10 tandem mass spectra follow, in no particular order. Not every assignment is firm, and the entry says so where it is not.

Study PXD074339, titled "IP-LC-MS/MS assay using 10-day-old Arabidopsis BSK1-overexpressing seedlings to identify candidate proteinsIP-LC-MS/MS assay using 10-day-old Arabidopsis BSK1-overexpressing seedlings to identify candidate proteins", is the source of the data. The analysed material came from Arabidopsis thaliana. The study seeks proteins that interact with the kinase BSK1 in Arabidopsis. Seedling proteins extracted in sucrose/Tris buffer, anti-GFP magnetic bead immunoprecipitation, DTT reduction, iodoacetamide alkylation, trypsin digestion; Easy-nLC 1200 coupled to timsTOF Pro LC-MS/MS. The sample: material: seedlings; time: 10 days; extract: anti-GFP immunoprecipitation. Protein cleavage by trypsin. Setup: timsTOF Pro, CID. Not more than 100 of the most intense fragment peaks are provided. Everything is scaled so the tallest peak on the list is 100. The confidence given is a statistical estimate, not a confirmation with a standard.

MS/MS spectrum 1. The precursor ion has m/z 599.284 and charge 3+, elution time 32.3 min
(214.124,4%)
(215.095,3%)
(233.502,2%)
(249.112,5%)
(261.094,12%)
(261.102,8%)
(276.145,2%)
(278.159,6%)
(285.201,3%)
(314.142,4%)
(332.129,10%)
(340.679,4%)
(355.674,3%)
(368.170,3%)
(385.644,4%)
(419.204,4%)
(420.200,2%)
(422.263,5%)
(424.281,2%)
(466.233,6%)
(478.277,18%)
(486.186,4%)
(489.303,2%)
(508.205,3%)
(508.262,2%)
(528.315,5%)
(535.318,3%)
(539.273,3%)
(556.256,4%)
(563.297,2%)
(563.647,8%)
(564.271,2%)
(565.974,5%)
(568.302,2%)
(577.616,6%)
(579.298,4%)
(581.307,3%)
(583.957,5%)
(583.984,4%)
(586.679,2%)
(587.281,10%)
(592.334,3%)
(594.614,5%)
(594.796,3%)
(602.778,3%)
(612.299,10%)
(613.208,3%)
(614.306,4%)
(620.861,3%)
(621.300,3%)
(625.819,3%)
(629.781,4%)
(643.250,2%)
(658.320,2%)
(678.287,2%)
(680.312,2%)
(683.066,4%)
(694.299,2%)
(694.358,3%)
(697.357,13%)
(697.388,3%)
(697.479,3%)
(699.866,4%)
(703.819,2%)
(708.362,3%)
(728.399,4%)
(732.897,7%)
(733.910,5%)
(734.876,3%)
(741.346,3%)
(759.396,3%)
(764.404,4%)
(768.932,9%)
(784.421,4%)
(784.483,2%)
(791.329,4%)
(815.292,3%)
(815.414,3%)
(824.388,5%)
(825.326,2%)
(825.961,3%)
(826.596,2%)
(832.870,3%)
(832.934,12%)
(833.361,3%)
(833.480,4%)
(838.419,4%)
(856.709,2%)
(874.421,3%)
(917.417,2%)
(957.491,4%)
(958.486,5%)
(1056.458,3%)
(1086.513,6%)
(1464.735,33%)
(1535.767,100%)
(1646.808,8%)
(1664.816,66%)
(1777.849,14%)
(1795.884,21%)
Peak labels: 278.159 (y2), 478.277 (y4), 957.491 (y8), 612.299 (y10²⁺), 697.357 (y12²⁺), 1464.735 (y13), 1535.767 (y14), 1664.816 (y15), 261.094 (b2), 332.129 (b3), 355.674 (b7²⁺), 420.200 (b8²⁺), 602.778 (b11²⁺), 838.419 (y7-H2O), 1646.808 (y15-H2O), 958.486 (y8 isotope)
Ranked matches:
#1 MEAAGIHETTYNSIMK: highly likely, 90%

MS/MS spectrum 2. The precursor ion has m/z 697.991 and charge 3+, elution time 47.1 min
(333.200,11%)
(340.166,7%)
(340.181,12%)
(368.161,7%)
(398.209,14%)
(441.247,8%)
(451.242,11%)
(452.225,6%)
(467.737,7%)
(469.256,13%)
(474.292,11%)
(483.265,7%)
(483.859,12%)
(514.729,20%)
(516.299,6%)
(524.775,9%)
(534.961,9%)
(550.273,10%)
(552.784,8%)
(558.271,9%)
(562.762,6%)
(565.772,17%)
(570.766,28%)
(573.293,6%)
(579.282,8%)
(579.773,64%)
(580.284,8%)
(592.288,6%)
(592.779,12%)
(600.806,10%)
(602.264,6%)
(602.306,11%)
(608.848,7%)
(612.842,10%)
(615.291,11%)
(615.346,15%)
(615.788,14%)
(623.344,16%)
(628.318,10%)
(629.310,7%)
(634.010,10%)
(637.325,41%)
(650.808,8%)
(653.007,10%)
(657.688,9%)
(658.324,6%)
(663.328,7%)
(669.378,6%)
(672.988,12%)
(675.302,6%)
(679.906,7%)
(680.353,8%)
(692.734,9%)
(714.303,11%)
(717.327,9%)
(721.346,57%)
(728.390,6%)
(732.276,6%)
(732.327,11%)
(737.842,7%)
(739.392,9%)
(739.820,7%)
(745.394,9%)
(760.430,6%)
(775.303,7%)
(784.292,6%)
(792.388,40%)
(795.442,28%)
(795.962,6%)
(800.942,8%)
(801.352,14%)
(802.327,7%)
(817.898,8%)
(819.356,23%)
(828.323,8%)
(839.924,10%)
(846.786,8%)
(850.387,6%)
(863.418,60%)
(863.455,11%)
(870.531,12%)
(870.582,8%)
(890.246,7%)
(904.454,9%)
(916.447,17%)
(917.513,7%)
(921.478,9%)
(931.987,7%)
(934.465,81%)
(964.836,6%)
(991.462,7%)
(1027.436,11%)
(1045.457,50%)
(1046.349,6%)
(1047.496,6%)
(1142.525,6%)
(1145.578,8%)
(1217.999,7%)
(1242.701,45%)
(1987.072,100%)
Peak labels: 333.200 (y2), 721.346 (y5), 792.388 (y6), 863.418 (y7), 934.465 (y8), 467.737 (y8²⁺), 637.325 (y11²⁺), 732.327 (b5), 819.356 (b6), 1045.457 (b8), 579.773 (b9²⁺), 615.291 (b10²⁺), 650.808 (b11²⁺), 916.447 (y8-H2O), 580.284 (y10-NH3²⁺), 628.318 (y11-H2O²⁺), 714.303 (b5-H2O), 801.352 (b6-H2O), 802.327 (b6-NH3), 1027.436 (b8-H2O), 570.766 (b9-H2O²⁺), 615.788 (b10²⁺ isotope)
Ranked matches:
#1 EAC(+57.02)K(+57.02)WSPELAAAC(+57.02)EVWK: less likely, 20%
#2 (+57.02)-EAC(+57.02)KWSPELAAAC(+57.02)EVWK: less likely, 10%
#3 E(+57.02)AC(+57.02)KWSPELAAAC(+57.02)EVWK: less likely, 5%

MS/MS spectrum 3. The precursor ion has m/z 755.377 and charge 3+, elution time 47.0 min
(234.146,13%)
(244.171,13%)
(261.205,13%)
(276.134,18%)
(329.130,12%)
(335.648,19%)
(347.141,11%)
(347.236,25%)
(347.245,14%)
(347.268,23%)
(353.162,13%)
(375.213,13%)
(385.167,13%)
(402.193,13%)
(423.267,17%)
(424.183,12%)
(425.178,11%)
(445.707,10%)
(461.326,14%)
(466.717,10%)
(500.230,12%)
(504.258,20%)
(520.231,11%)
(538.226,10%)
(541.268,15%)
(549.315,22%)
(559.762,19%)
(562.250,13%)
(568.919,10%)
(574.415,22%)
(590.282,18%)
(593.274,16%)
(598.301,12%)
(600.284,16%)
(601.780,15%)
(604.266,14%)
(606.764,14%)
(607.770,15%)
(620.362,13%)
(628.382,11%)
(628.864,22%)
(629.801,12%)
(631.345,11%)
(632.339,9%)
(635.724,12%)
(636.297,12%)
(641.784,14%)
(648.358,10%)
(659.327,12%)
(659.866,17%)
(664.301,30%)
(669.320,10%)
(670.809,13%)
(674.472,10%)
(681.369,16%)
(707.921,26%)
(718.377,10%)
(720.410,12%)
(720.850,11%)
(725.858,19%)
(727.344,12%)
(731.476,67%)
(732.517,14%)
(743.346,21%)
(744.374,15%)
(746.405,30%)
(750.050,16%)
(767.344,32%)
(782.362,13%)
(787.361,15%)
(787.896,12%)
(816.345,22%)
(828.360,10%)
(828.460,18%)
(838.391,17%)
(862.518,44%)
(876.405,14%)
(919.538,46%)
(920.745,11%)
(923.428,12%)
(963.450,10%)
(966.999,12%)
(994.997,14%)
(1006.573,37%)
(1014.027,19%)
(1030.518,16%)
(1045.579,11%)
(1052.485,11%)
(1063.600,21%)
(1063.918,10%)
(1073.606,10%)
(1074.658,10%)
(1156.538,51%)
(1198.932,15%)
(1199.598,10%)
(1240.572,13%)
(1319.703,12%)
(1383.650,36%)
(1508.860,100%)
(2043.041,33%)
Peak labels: 234.146 (y2), 347.236 (y3), 731.476 (y7), 862.518 (y8), 919.538 (y9), 1006.573 (y10), 1063.600 (y11), 1030.518 (y21²⁺), 816.345 (b7), 629.801 (b13²⁺), 767.344 (b16²⁺), 1045.579 (y11-H2O), 631.345 (y14-NH3²⁺), 2043.041 (y21-NH3), 1240.572 (b13-H2O), 664.301 (b14-H2O²⁺), 347.141 (int GMGT)
Ranked matches:
#1 GFQVC(+57.02)HSLGGGTGSGMGTLLISK: highly likely, 90%

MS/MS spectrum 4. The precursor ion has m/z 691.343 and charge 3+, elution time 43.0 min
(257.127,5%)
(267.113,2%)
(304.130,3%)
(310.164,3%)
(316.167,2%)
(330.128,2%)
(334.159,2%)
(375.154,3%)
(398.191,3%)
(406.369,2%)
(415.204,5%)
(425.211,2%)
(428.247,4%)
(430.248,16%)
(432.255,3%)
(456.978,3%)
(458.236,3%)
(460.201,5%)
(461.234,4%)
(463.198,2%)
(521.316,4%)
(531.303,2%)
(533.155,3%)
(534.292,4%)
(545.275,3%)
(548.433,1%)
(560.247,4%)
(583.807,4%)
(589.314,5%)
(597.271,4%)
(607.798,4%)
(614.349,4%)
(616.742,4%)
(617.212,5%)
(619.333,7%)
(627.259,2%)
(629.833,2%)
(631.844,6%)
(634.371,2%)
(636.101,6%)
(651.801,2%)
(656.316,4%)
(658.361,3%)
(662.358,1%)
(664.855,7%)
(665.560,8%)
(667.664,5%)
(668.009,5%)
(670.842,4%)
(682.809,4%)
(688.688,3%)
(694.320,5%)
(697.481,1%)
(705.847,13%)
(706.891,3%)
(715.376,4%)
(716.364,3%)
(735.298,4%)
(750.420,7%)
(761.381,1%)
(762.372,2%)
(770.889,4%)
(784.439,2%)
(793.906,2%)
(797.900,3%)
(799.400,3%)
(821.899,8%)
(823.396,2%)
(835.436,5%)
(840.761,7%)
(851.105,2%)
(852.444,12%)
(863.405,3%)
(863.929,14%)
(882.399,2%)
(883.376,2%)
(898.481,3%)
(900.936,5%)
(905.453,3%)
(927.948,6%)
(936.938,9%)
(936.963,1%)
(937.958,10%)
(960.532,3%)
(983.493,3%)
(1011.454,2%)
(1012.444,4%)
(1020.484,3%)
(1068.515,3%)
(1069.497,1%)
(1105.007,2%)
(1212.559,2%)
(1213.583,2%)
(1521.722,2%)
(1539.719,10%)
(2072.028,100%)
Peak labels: 430.248 (y4), 545.275 (y5), 658.361 (y6), 715.376 (y7), 852.444 (y8), 1212.559 (y11), 656.316 (y12²⁺), 705.847 (y13²⁺), 1539.719 (y14), 863.405 (y15²⁺), 936.938 (y16²⁺), 667.664 (y17³⁺), 1020.484 (b8), 821.899 (b14²⁺), 316.167 (y3-NH3), 1521.722 (y14-H2O), 761.381 (y14-H2O²⁺), 927.948 (y16-H2O²⁺), 2072.028 (prec), 415.204 (int WEV)
Ranked matches:
#1 AKFWEVVC(+57.02)AEHGIDPTGR: almost certain, 99%

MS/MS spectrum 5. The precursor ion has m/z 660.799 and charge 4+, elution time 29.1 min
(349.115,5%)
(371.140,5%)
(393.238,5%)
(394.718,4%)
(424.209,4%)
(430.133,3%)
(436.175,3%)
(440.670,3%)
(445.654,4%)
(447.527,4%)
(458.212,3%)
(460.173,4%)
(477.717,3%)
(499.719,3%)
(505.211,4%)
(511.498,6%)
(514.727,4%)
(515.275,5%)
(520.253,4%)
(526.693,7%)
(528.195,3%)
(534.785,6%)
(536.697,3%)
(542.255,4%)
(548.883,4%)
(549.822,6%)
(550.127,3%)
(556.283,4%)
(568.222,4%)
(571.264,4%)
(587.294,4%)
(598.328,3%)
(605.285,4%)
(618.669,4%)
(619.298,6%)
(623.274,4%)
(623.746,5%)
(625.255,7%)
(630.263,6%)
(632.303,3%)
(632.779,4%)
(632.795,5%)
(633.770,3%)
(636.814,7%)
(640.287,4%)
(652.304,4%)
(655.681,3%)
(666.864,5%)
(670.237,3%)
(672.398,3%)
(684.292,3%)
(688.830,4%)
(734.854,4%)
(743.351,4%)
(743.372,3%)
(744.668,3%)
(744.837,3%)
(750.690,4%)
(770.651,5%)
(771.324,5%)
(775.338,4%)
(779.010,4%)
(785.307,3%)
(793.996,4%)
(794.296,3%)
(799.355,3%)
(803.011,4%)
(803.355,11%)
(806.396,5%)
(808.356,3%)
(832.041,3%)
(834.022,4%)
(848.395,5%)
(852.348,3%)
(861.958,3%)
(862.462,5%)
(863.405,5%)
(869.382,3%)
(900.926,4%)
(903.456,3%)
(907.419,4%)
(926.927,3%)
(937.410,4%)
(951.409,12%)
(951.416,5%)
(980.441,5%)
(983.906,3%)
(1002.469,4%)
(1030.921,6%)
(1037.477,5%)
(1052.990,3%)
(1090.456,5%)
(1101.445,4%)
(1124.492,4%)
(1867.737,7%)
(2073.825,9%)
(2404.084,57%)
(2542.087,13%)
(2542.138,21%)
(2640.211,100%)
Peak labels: 394.718 (y7²⁺), 903.456 (y8), 632.303 (y11²⁺), 688.830 (y12²⁺), 1124.492 (y19²⁺), 2404.084 (y20), 393.238 (b3), 632.779 (b10²⁺), 869.382 (b14²⁺), 770.651 (b19³⁺), 808.356 (b20³⁺), 832.041 (b21³⁺), 623.274 (y11-H2O²⁺), 744.837 (b12-H2O²⁺), 2640.211 (prec)
Ranked matches:
#1 VHREC(+57.02)C(+57.02)HGDLLEC(+57.02)ADDRADLAK: less likely, 30%

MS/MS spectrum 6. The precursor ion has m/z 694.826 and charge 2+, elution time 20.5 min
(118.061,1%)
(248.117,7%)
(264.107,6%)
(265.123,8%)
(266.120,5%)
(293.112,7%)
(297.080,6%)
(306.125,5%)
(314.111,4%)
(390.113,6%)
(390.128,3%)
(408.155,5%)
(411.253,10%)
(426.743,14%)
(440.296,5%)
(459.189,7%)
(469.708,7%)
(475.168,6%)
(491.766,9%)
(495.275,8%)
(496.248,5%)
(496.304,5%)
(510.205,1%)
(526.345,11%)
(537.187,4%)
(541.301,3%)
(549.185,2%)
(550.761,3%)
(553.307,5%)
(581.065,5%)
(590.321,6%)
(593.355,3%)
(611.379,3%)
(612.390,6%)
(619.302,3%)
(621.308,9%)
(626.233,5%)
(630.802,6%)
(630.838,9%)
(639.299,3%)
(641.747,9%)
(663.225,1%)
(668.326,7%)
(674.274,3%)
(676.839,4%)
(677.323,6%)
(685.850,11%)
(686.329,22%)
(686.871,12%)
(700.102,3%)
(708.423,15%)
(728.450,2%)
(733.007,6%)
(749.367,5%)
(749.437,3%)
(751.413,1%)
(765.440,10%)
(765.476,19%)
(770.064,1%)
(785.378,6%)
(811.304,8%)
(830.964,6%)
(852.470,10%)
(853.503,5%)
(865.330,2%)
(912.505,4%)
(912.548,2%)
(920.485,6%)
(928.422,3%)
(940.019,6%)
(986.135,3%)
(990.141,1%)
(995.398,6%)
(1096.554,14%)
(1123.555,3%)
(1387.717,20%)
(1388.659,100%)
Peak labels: 411.253 (y3), 611.379 (y5), 708.423 (y6), 765.440 (y7), 852.470 (y8), 426.743 (y8²⁺), 1096.554 (y10), 293.112 (b2), 537.187 (b4), 865.330 (b8), 593.355 (y5-H2O), 621.308 (y11-H2O²⁺), 390.128 (b3-H2O), 663.225 (b6-H2O), 265.123 (a2), 686.329 (prec-NH3²⁺), 1388.659 (prec)
Ranked matches:
#1 EYDESGPSIVHR: almost certain, 99%

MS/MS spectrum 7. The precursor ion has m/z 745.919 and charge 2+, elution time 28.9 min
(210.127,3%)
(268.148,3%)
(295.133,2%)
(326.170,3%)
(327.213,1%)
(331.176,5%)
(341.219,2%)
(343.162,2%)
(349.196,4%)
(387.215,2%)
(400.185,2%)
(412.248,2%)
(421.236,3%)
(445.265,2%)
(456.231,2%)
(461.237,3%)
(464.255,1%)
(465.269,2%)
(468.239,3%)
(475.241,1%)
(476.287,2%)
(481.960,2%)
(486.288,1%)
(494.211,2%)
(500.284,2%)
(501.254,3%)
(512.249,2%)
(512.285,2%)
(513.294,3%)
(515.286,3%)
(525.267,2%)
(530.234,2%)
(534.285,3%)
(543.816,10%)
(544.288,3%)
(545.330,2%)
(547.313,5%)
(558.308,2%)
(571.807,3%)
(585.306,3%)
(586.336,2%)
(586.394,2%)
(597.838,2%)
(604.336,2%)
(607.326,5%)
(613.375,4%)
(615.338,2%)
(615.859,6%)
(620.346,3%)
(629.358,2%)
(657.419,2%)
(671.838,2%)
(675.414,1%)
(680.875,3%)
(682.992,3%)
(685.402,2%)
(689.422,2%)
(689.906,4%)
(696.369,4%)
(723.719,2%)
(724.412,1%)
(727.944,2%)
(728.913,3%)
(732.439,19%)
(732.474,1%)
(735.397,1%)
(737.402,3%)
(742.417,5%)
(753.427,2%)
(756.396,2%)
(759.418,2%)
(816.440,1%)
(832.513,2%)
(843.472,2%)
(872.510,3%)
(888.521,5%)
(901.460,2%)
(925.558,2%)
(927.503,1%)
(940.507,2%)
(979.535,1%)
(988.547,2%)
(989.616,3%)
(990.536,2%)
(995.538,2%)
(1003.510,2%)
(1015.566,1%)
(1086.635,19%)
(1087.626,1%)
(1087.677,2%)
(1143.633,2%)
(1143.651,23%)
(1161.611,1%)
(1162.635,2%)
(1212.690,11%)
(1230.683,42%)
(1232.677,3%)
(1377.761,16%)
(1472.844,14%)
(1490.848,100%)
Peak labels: 547.313 (y5), 675.414 (y6), 732.439 (y7), 888.521 (y9), 1086.635 (y11), 543.816 (y11²⁺), 1143.633 (y12), 1230.683 (y13), 615.859 (y13²⁺), 1377.761 (y14), 759.418 (b8), 816.440 (b9), 486.288 (y10-H2O²⁺), 1212.690 (y13-H2O), 607.326 (y13-NH3²⁺), 680.875 (y14-NH3²⁺), 387.215 (b4-H2O), 585.306 (b6-H2O), 927.503 (b10-NH3), 464.255 (b10-NH3²⁺), 571.807 (b12-H2O²⁺), 737.402 (prec-NH3²⁺), 1490.848 (prec)
Ranked matches:
#1 IFSGPTGVGKSELAK: almost certain, 99%

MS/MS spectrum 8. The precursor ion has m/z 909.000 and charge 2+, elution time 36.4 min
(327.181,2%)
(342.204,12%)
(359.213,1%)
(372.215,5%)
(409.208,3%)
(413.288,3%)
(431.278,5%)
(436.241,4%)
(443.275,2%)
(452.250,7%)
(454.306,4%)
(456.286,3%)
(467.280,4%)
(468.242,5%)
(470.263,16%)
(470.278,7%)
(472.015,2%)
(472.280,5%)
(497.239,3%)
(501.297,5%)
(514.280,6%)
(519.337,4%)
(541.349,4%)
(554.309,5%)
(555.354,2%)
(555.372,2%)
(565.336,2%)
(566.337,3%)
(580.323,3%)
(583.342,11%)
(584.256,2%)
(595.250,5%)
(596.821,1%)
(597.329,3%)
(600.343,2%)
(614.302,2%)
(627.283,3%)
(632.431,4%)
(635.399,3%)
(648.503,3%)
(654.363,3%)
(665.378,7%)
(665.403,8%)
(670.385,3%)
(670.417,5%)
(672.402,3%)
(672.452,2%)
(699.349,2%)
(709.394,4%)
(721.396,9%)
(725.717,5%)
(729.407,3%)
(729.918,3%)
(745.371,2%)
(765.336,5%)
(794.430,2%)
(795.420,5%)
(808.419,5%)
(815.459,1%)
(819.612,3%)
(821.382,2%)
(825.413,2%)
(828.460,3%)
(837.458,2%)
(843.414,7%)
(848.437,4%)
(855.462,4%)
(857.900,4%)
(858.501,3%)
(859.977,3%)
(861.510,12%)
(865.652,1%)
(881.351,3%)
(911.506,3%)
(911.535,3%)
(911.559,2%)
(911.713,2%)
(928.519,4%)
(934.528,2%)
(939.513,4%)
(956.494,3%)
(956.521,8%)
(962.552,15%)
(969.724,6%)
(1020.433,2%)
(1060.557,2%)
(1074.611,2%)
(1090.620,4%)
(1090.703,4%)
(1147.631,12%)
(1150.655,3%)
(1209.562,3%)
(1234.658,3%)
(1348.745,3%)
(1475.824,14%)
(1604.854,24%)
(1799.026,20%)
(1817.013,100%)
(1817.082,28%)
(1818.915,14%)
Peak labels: 431.278 (y3), 665.378 (y5), 861.510 (y7), 962.552 (y8), 1090.620 (y9), 1147.631 (y10), 1234.658 (y11), 1475.824 (y13), 1604.854 (y14), 342.204 (b3), 470.263 (b4), 583.342 (b5), 670.385 (b6), 855.462 (b8), 956.494 (b9), 729.407 (y13-H2O²⁺), 794.430 (y14-NH3²⁺), 452.250 (b4-H2O), 565.336 (b5-H2O), 709.394 (b7-H2O), 837.458 (b8-H2O), 555.354 (a5), 928.519 (a9), 1817.013 (prec)
Ranked matches:
#1 VLEQLSGQTPVFSK(+57.02)AR: more likely than not, 70%

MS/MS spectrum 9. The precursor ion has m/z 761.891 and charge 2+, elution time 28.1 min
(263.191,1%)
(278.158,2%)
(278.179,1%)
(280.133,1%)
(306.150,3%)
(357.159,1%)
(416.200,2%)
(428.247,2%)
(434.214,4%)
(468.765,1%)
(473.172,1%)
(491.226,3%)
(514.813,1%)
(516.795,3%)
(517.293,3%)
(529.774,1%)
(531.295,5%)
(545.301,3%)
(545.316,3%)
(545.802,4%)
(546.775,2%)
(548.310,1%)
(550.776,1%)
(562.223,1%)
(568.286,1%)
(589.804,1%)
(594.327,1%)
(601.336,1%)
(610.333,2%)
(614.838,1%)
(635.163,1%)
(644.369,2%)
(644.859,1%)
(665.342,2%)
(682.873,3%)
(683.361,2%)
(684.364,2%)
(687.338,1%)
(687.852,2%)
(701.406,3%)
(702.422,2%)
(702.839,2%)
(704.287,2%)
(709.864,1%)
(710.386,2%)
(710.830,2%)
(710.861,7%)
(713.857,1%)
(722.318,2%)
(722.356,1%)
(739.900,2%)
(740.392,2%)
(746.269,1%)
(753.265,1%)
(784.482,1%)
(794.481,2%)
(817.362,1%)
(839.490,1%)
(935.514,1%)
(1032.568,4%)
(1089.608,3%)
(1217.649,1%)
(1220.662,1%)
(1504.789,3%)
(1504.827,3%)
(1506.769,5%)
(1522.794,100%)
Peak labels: 531.295 (y4), 644.369 (y5), 701.406 (y6), 935.514 (y8), 1032.568 (y9), 516.795 (y9²⁺), 1089.608 (y10), 545.301 (y10²⁺), 1217.649 (y11), 682.873 (y12²⁺), 306.150 (b2), 434.214 (b3), 491.226 (b4), 684.364 (y6-NH3), 416.200 (b3-H2O), 1522.794 (prec), 517.293 (y9²⁺ isotope), 545.802 (y10²⁺ isotope)
Ranked matches:
#1 (+57.02)-TFQGPPHGIQVER: about even, 40%

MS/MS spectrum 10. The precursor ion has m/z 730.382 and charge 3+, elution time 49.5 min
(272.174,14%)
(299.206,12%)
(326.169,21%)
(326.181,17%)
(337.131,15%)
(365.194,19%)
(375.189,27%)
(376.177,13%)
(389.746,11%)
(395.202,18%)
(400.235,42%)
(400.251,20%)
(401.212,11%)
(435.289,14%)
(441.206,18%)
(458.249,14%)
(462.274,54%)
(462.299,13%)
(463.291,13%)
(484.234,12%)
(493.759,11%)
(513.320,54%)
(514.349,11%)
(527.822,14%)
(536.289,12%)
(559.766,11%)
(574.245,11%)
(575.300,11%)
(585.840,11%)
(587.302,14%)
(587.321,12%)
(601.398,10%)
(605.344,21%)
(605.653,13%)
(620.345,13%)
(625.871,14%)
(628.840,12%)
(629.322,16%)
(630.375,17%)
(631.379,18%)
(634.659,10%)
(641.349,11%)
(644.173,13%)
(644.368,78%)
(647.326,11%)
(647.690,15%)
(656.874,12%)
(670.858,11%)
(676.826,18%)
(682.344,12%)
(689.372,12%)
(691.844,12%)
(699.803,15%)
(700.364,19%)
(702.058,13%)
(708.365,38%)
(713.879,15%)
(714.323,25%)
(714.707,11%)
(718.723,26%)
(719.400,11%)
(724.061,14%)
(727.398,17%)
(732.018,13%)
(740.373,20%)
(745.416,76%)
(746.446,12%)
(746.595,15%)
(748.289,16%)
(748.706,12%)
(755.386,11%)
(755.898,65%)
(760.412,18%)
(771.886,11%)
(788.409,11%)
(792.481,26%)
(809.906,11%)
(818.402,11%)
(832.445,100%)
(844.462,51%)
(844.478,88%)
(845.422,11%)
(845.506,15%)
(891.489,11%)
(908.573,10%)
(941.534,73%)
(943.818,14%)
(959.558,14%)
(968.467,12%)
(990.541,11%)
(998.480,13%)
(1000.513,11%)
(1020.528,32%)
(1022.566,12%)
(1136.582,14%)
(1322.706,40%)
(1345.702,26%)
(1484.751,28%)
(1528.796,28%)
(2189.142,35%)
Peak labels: 272.174 (y2), 400.235 (y3), 513.320 (y4), 644.368 (y5), 745.416 (y6), 832.445 (y7), 1020.528 (y9), 1345.702 (y12), 299.206 (b3), 462.274 (b4), 630.375 (b6), 844.462 (b8), 941.534 (b9), 628.840 (b12²⁺), 727.398 (y6-H2O), 458.249 (y8-H2O²⁺), 559.766 (y10-NH3²⁺), 771.886 (y14-NH3²⁺), 670.858 (b13-NH3²⁺), 713.879 (b14-H2O²⁺), 1528.796 (b15-NH3), 2189.142 (prec), 441.206 (int DPLD)
Ranked matches:
#1 KGIYPAVDPLDSTSTMLQPR: almost certain, 99%